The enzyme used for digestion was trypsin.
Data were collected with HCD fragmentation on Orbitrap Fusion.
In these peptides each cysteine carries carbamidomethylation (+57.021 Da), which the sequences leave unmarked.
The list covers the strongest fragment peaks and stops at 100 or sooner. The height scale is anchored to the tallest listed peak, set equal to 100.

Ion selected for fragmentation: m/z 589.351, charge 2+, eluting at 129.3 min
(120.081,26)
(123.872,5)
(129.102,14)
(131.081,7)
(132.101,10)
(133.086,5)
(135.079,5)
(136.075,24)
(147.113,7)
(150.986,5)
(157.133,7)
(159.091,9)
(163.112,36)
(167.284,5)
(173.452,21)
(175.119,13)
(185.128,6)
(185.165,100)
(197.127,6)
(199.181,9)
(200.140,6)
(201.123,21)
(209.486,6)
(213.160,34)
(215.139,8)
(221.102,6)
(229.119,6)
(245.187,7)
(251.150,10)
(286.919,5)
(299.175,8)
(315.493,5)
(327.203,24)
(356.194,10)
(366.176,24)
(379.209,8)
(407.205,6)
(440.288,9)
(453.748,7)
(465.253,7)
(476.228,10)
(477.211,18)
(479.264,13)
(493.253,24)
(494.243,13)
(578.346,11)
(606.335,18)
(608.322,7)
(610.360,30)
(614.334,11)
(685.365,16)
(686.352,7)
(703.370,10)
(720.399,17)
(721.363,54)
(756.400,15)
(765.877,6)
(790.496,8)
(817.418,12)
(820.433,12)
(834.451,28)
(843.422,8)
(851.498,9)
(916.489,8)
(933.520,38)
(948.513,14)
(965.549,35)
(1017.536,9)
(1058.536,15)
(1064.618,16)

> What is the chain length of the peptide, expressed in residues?
It has 10 residues.

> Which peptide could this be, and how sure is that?
- LVNLQHLDLL: 99%

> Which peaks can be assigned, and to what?
132.101: y1 | 185.165: a2 | 213.160: b2 | 245.187: y2 | 327.203: b3 | 356.194: int. NLQ | 366.176: int. HLD | 379.209: int. LQH | 440.288: b4 | 479.264: int. HLDL | 493.253: int. NLQH | 610.360: y5 | 720.399: y6-H2O | 851.498: y7 | 916.489: b8-NH3 | 933.520: b8 | 948.513: y8-NH3 | 965.549: y8 | 1064.618: y9

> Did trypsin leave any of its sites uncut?
Count: 0.